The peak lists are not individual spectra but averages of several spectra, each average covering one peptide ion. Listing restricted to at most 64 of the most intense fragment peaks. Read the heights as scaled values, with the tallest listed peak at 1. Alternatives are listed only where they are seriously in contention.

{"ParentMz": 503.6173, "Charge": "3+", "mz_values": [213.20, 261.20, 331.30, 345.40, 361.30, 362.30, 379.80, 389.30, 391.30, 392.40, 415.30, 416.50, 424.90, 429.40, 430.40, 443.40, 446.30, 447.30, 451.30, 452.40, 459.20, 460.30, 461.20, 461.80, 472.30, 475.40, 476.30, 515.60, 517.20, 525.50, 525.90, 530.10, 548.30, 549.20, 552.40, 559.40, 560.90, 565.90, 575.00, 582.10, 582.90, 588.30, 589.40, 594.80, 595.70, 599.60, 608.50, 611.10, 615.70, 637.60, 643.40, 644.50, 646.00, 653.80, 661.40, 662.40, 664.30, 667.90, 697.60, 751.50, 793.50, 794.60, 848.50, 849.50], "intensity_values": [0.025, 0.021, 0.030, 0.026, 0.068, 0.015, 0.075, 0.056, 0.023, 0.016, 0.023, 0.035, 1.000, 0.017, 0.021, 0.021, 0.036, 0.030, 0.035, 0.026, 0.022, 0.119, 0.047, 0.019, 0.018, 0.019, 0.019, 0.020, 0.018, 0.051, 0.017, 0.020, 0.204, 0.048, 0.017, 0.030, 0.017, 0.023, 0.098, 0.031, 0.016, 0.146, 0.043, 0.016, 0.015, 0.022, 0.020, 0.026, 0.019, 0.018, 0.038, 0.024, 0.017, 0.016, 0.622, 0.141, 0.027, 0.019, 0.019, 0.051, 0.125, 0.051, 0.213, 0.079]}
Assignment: HPVTLLPYQVWR
Conf.: 99%
Formula: C73H109N19O16
Calculated monoisotopic mass: 1507.8300 Da
Intensity explained: 71%
Backbone bonds with an ion: 5 of 11
Source protein: Protease 2 (ptrB, P24555)
Location: 192-203
Species: Escherichia coli
Residues the ladder does not order: H1-L5, Y8-Q9, W11-R12
Fragment ions: b6(2+) (331.30), y2 (361.30), y2 isotope (362.30), b7(2+) (379.80), y6(2+) (424.90), y3 (460.30), b9(2+) (525.50), b5 (548.30), b5 isotope (549.20), b10(2+) (575.00), y4 or y9(2+) (588.30), b6-H2O (643.40), b6 (661.40), b6 isotope (662.40), y5 (751.50), y6 (848.50), y6 isotope (849.50)

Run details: organism=Escherichia coli. Peptide fragmentation: CID. Low-resolution MS/MS; allow 0.5 m/z on fragment masses.